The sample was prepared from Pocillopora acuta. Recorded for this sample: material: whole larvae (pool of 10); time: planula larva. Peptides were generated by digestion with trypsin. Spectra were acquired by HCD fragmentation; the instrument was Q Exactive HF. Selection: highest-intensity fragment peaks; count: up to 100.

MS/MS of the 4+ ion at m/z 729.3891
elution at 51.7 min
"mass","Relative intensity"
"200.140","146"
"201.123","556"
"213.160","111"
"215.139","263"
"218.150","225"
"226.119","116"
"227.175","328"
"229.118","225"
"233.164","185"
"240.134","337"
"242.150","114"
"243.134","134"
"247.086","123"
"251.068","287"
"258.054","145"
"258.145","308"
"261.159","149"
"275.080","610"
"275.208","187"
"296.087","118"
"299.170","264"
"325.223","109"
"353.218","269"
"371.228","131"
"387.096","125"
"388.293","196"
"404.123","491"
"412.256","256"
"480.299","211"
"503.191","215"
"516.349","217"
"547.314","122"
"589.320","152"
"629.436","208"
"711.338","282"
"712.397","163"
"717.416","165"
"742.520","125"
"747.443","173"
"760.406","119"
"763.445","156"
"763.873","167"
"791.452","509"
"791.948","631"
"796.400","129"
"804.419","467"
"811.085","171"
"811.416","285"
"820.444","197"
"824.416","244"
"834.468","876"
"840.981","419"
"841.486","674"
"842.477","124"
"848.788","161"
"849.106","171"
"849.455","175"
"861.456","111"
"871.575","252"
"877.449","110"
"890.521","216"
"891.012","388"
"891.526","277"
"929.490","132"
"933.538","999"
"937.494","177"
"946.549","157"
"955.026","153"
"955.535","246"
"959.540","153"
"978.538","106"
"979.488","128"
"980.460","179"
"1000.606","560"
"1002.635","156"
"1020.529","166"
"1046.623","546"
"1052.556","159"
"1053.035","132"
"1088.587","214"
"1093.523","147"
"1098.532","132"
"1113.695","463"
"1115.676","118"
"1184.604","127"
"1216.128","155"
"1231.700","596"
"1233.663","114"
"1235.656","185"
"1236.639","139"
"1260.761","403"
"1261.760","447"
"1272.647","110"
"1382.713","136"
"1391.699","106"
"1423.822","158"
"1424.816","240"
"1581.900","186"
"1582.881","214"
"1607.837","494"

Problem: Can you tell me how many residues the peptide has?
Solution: 26 residues long.

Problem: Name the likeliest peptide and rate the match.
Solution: AVSIIGNGVVM[Oxidation]HIPQFFEELKELEAK, almost certain

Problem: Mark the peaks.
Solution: y2 = 218.15, y5 = 589.32, y6 = 717.42, y8 = 959.54, y9 = 1088.59, y10 = 1235.66, y11 = 1382.71, y13 = 1607.84, y13++ = 804.42, y15++ = 929.49, y17++ = 1052.56, y21++ = 1216.13, y21+++ = 811.09, y22++ = 1272.65, y22+++ = 848.79, b3 = 258.15, b4 = 371.23, b8 = 712.40, y2-H2O = 200.14, y2-NH3 = 201.12, b3-H2O = 240.13, b4-H2O = 353.22, y21+++ isotope = 811.42
Likely co-fragmented peptide: NC[Carbamidomethyl]EVVGTYFLEELLQLKK (3+), giving b2 = 275.08, y2 = 275.21, y3 = 388.29, b3 = 404.12, b4 = 503.19, y4 = 516.35, y5 = 629.44, y6 = 742.52, y8 = 1000.61, y9 = 1113.70, y10 = 1260.76, y11 = 1423.82, y13 = 1581.90